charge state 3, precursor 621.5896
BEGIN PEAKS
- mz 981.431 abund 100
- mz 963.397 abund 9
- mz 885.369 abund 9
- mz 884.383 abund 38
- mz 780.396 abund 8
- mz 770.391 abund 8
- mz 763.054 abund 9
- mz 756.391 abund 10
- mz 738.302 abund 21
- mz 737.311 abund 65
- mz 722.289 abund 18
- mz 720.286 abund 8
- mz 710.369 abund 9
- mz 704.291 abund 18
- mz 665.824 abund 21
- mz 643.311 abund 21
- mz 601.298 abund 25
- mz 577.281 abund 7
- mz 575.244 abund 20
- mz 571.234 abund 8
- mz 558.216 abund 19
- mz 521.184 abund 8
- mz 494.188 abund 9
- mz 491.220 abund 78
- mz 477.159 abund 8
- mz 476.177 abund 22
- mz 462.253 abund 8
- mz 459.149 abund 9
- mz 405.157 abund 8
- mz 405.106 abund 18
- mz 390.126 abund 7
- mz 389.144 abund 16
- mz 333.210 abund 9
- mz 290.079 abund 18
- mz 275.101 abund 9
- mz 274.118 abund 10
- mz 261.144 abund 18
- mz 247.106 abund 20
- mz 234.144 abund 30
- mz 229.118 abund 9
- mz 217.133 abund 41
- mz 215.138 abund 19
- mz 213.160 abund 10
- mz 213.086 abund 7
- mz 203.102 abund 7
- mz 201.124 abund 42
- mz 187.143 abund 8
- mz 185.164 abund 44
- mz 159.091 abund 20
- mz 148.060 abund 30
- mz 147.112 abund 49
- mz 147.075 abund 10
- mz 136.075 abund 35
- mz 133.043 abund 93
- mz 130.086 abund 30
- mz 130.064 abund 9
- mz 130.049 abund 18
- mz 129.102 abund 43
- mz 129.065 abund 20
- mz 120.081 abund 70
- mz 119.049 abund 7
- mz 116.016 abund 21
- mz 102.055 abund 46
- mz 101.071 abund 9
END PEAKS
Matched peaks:
101.071  a1
102.055  E immonium
120.081  F immonium
129.102  y1-H2O
130.086  y1-NH3
133.043  C(cam) immonium
136.075  Y immonium
147.112  y1
201.124  VE-CO internal
229.118  VE internal
234.144  y2
274.118  b2-H2O
275.101  b2-NH3
290.079  EC[Carbamidomethyl] internal
333.210  y3
389.144  b3-H2O
390.126  b3-NH3
405.106  C[Carbamidomethyl]DE internal
405.157  C[Carbamidomethyl]PF internal
462.253  y4
476.177  b4-H2O
477.159  b4-NH3
491.220  y8++
494.188  b4
571.234  y9++
575.244  b5-H2O
577.281  y5
704.291  b6-H2O
720.286  y6-NH3
722.289  b6
737.311  y6
884.383  y7
981.431  y8
Peptide: QYDSVEC[Carbamidomethyl]PFC[Carbamidomethyl]DEVSK
Match confidence: 99%
Mods: carbamidomethylation on C7 and carbamidomethylation on C10
Elemental formula: C78H115N19O30S2
Theoretical neutral mass: 1861.7499 Da
Mass error: -1.6 ppm
Intensity explained: 66%
Organism: Homo sapiens
Observed mass: 1861.747 Da

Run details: In terms of species, the sample is from Homo sapiens. The sample: material: colorectal tissue, microdissected cells (FFPE); clinical group: normal mucosa. The proteins were cleaved with trypsin. Frag. method: HCD.